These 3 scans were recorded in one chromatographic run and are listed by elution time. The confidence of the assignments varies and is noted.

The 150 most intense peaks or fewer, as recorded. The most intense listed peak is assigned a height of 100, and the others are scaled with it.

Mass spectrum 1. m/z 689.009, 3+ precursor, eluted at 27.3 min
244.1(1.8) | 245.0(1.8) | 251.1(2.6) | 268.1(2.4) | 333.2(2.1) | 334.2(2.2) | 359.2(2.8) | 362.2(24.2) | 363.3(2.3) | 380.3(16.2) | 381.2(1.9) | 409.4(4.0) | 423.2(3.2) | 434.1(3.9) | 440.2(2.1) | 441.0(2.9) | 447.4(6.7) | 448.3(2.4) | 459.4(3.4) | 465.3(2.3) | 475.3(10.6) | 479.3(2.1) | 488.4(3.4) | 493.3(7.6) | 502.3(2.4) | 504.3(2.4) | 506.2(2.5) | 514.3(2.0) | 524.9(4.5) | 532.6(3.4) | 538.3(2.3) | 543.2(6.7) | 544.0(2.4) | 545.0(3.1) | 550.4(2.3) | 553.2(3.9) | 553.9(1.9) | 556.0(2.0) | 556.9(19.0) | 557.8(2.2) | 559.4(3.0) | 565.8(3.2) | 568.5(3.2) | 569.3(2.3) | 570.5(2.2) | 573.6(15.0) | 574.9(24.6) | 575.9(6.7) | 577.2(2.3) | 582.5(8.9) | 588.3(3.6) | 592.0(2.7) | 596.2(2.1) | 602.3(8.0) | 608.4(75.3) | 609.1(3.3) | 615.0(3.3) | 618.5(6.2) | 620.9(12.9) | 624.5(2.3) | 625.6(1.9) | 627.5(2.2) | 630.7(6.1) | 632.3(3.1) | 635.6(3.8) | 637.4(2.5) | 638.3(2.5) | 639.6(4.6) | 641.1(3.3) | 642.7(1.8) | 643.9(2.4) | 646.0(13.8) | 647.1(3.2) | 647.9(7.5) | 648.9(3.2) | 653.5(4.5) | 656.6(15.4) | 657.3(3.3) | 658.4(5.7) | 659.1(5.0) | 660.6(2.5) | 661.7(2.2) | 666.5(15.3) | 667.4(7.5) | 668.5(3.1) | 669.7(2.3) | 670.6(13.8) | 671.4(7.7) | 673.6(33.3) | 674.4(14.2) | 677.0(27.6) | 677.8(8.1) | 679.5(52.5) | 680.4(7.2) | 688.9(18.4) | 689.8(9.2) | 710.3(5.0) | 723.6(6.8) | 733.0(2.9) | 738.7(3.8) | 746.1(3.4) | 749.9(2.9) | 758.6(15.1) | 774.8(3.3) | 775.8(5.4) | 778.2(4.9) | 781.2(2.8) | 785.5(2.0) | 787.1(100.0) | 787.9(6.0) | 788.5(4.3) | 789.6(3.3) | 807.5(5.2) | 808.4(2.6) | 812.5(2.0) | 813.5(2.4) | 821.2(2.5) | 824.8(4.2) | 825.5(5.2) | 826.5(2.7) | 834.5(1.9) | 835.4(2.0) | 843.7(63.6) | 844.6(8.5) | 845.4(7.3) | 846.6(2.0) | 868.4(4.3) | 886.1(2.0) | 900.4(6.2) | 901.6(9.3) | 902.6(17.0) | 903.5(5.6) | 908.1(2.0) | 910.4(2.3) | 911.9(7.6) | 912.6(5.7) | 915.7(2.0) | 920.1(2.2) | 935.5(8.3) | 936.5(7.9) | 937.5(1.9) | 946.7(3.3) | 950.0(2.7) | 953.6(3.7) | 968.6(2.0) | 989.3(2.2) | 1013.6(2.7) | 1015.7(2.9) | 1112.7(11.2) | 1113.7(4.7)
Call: ELHIGC[+57.0215]DKPLGGN[+0.9840]ANEIAR
Certainty: likely, 70%
Runners-up: ELHIGC[+57.0215]DKPLGGNAN[+0.9840]EIAR [unlikely, 20%]
Protein: Uncharacterized protein (Tb07.28B13.550, Q57WG6)
Residues: 88-106
Neutral mass: 2064.005 Da
Assignments (first sequence): {"362.2": "b3-H2O", "363.3": "b3-H2O isotope", "380.3": "b3", "381.2": "b3 isotope", "475.3": "b4-H2O", "488.4": "y4", "493.3": "b4", "550.4": "b5", "556.9": "y11++", "573.6": "b10-H2O++", "582.5": "b10++", "602.3": "y5", "608.4": "y17+++", "620.9": "y12++", "673.6": "y6", "674.4": "y6 isotope", "758.6": "y14++", "787.1": "y15++", "788.5": "y7", "825.5": "b7", "826.5": "b7 isotope", "843.7": "y16++", "901.6": "b17-H2O++", "902.6": "y9", "903.5": "y9 isotope", "935.5": "b8-H2O", "953.6": "b8", "1015.7": "y10", "1112.7": "y11", "1113.7": "y11 isotope"}

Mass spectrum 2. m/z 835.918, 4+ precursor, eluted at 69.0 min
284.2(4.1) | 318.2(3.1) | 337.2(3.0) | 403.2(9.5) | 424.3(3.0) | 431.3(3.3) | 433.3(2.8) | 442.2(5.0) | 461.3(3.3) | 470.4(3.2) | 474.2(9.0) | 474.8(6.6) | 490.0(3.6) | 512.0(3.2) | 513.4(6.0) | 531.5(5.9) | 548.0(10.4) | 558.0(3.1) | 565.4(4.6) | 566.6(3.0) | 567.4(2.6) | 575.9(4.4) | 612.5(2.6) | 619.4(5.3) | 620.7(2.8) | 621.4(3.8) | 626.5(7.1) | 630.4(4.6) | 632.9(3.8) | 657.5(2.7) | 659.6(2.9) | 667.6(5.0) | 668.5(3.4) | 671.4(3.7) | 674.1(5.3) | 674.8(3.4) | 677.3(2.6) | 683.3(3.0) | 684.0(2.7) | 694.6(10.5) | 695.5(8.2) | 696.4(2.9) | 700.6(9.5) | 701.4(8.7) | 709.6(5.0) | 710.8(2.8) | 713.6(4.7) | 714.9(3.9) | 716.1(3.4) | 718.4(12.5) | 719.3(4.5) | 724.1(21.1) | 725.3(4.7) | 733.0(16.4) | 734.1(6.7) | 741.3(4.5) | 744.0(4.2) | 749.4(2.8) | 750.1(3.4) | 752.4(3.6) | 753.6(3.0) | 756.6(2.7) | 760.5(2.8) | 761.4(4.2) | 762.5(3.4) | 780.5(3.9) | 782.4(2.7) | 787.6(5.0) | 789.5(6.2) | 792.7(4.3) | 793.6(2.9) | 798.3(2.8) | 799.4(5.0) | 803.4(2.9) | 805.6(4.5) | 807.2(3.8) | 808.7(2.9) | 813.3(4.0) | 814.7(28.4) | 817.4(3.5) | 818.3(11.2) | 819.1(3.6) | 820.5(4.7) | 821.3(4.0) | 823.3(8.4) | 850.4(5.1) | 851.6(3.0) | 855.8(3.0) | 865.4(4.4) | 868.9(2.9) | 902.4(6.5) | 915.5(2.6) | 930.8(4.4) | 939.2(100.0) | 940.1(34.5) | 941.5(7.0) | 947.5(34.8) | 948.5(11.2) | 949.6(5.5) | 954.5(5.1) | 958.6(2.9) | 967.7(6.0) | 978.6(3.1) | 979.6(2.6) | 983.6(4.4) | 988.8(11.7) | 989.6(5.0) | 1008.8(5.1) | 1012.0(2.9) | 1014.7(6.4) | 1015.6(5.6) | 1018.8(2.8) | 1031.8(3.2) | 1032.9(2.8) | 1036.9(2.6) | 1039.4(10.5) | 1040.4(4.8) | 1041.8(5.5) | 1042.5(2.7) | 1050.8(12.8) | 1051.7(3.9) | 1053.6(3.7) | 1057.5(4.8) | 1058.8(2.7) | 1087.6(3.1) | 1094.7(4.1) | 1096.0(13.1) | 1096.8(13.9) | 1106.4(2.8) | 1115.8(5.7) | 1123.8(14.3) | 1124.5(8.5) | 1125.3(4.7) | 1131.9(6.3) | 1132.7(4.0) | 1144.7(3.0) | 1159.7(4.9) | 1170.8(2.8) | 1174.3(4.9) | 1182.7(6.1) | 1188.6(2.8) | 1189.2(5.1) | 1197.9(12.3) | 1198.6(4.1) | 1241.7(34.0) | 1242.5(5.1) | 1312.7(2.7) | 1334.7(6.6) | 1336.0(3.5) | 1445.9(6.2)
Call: LGRDPPTQLTANTVPAVC[+57.0215]DAFFPGVEFVGSR and a sodium ion in place of a proton (+21.982 Da), position not fixed by the fragments
Certainty: probable, 90%
Protein: REH2-associated factor 2 (H2F2, Q584U2)
Residues: 119-149
Neutral mass: 3339.643 Da
Assignments: {"442.2": "b4", "474.2": "y9++", "548.0": "y10++", "565.4": "y5", "694.6": "y6", "724.1": "b14-H2O++", "733.0": "b14++", "850.4": "y8", "851.6": "y8 isotope", "865.4": "b8", "939.2": "y17++", "947.5": "y9", "948.5": "y9 isotope", "978.6": "b9", "988.8": "y18++", "1039.4": "y19++", "1050.8": "b20++", "1094.7": "y10", "1096.0": "y20++", "1124.5": "b21++", "1197.9": "b22++", "1241.7": "y11", "1312.7": "y12"}

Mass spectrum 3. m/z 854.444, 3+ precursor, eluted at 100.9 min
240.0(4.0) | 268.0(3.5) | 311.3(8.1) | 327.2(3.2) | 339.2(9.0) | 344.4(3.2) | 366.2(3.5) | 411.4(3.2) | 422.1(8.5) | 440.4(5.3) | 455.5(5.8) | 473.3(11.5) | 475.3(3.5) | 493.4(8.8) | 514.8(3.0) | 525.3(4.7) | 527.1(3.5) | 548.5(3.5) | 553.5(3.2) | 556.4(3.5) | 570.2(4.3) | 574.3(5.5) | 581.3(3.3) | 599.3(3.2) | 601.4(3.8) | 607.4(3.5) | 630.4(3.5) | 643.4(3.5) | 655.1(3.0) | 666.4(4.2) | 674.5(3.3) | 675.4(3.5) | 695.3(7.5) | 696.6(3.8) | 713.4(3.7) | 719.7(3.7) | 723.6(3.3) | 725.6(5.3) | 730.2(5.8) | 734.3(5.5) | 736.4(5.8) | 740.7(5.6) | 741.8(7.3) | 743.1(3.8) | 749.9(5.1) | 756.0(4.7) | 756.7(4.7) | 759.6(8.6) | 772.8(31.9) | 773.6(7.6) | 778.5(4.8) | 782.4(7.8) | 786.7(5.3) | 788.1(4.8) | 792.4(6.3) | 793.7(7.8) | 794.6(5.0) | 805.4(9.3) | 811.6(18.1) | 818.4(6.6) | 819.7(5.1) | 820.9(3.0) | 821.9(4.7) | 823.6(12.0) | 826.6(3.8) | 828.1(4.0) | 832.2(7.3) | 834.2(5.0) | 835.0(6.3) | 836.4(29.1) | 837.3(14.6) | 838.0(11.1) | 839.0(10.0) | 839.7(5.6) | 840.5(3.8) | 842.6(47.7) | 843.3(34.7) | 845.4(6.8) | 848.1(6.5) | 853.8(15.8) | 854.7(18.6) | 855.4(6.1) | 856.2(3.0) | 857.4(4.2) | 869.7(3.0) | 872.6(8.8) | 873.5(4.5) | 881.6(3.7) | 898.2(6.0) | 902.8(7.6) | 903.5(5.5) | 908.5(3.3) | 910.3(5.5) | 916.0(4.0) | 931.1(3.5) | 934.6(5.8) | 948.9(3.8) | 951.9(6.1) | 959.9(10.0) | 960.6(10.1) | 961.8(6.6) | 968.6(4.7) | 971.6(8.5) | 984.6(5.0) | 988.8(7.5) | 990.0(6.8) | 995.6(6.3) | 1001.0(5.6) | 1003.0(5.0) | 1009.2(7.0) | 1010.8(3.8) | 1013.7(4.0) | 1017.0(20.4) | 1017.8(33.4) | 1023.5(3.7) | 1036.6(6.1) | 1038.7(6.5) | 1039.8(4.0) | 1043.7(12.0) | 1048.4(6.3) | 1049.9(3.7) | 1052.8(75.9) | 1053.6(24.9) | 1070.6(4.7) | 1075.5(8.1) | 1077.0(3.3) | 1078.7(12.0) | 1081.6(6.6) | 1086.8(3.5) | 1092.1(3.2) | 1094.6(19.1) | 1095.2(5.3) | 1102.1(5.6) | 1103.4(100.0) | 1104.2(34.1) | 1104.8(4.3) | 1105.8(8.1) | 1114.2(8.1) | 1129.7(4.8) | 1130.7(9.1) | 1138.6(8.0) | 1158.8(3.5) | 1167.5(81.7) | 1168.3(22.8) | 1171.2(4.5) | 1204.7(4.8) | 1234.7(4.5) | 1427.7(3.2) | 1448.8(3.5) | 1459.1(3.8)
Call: EVGATANDLIVLVVSAVDGVQPQTK with a calcium ion in place of two protons (+37.947 Da) (unlocalised)
Certainty: possible, 40%
Runners-up: something else [possible, 60%]
Neutral mass: 2560.310 Da
Assignments: {"339.2": "b4-H2O", "473.3": "y4", "601.4": "y5", "643.4": "b7", "843.3": "a9", "959.9": "y18++", "984.6": "b10", "1017.0": "y19++", "1043.7": "y20-H2O++", "1052.8": "y20++", "1103.4": "y21++", "1167.5": "y11", "1168.3": "y11 isotope"}

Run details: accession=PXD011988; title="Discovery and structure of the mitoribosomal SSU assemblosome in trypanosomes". The analysed material came from Trypanosoma brucei brucei TREU927. Experimental condition: strain: TREU927; material: affinity-purified mitoribosomal small subunit assembly intermediate. Enzyme: trypsin. Mass spectrometer used: LTQ Orbitrap Elite. Fragments were measured at unit resolution, so match them within 0.5 m/z.